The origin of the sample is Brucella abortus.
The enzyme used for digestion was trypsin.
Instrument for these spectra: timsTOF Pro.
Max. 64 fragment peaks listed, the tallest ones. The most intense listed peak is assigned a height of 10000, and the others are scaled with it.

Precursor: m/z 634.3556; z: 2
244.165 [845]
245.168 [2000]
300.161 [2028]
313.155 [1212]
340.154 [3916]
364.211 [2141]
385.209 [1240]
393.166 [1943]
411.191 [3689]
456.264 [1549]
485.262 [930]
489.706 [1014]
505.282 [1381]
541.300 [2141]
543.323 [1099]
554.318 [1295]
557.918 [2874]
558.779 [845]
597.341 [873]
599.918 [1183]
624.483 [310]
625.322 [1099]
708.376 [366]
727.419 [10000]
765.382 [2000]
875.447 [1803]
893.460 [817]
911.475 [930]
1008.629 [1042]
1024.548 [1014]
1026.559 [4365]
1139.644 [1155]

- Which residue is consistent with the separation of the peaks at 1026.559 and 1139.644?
  The gap equals 113.085 and corresponds to leucine or isoleucine (L/I), which has a residue mass of 113.084.

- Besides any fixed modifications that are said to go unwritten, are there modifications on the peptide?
  No, none to report.

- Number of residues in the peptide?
  The peptide is 11 residues long.

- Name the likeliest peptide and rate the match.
  QLDALPSWLPK
Conf.: very strong

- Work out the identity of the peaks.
  244.165 is y2 +PK, 543.323 is y4 +WL, 727.419 is y6 +PS, 364.211 is y6^2, 456.264 is y8^2 +AL, 1026.559 is y9 +D, 1139.644 is y10 +L, 541.300 is b5, 911.475 is b8 +PSW, 1024.548 is b9 +L, 340.154 is b3-NH3, 411.191 is b4-NH3, 893.460 is b8-H2O

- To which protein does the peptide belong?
  Multifunctional fusion protein (secF, Q57CH6), residues 31 to 41.

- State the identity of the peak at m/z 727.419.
  Assignment for m/z 727.419: y6, i.e. the last 6 residues (PSWLPK), charge 1+.

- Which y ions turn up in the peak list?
  y2, y4, y6, y8, y9 and y10.

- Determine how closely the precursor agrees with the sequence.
  The calculated m/z is 634.3559, so the error is -0.5 ppm.